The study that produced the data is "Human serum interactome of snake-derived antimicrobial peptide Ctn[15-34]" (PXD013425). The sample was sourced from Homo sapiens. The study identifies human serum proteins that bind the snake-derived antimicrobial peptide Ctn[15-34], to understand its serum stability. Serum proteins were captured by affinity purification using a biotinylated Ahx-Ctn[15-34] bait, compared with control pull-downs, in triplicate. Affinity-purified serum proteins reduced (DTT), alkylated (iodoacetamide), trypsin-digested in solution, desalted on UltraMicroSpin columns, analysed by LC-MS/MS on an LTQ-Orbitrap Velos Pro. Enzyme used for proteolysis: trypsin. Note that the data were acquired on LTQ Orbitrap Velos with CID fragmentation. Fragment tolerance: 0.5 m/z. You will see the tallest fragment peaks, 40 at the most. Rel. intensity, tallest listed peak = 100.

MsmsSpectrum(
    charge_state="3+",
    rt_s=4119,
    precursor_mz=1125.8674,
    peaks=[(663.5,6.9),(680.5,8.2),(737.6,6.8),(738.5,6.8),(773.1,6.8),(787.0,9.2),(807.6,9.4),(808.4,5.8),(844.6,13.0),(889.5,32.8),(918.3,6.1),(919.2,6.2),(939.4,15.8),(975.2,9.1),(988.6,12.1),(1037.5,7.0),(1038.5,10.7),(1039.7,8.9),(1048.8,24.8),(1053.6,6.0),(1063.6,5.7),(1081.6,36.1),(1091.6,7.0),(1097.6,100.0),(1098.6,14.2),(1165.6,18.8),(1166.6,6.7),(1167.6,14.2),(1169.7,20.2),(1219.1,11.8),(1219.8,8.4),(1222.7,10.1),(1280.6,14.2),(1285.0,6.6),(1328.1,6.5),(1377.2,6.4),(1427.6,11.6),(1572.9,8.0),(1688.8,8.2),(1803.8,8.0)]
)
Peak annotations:
y7	808.4
y8	939.4
y9	1038.5
y10	1167.6
y11	1280.6
y12	1427.6
y14	1688.8
y15	1803.8
b10	1165.6
b11	1222.7
b12++	680.5
b15++	844.6
b16++	918.3
b17++	975.2
b18++	1048.8
b20++	1169.7
b21++	1219.1
b22++	1285.0
b23++	1328.1
b14++ or y20+++	787.0
b10 M+1	1166.6
Peptide matches: {"GRFPLYNLGFGHNVDFNFLEVMSMENN[+0.9840]GR": "75%", "GRFPLYNLGFGHNVDFNFLEVMSMEN[+0.9840]NGR": "15%"}
Organism: Homo sapiens
Precursor neutral mass: 3374.580 Da